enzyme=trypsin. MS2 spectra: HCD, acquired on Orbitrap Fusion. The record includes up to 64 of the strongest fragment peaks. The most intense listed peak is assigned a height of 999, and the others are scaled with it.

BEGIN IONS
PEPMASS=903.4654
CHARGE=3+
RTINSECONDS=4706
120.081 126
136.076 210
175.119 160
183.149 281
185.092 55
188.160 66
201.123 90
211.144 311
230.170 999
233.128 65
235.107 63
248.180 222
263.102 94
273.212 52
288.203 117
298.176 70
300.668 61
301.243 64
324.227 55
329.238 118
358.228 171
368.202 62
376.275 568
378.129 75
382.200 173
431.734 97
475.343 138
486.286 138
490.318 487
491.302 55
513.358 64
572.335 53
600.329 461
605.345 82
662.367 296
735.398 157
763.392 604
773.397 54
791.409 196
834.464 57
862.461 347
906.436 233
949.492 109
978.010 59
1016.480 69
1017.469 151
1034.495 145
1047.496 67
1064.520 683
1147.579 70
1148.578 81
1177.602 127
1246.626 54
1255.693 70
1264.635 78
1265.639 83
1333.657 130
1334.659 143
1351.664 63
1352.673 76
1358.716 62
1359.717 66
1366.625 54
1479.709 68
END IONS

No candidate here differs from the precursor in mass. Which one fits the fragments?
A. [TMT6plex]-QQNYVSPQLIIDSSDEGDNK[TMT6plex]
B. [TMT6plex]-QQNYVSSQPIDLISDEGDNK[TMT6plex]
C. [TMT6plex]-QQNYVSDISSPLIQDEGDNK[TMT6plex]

C, [TMT6plex]-QQNYVSDISSPLIQDEGDNK[TMT6plex]. Per candidate, the matched b and y ions number 12 for A, 13 for B and 18 for C.

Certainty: very high
Explained peaks: 230.170 -> intact tag | 1064.520 -> b7 | 763.392 -> b4 | 376.275 -> y1 | 490.318 -> y2 | 600.329 -> b3 | 862.461 -> b5 | 211.144 -> internal PL | 662.367 -> y4 | 183.149 -> internal PL-CO | 906.436 -> y6 | 136.076 -> imm Y | 791.409 -> y5 | 358.228 -> b1 | 735.398 -> a4 | 1017.469 -> y7-NH3 | 1034.495 -> y7 | 1334.659 -> b10-H2O isotope | 486.286 -> b2 | 1333.657 -> b10-H2O | 1177.602 -> b8 | 949.492 -> b6 | 201.123 -> internal IS | 1265.639 -> b9 isotope | 605.345 -> y3 | 1148.578 -> y8 isotope | 1264.635 -> b9 | 1352.673 -> b10 isotope | 298.176 -> internal SPL | 1147.579 -> y8 | 1016.480 -> y7-H2O | 1047.496 -> b7-NH3 | 1351.664 -> b10 | 834.464 -> a5 | 324.227 -> internal PLI | 185.092 -> internal SP | 773.397 -> y5-H2O | 1246.626 -> b9-H2O | 572.335 -> a3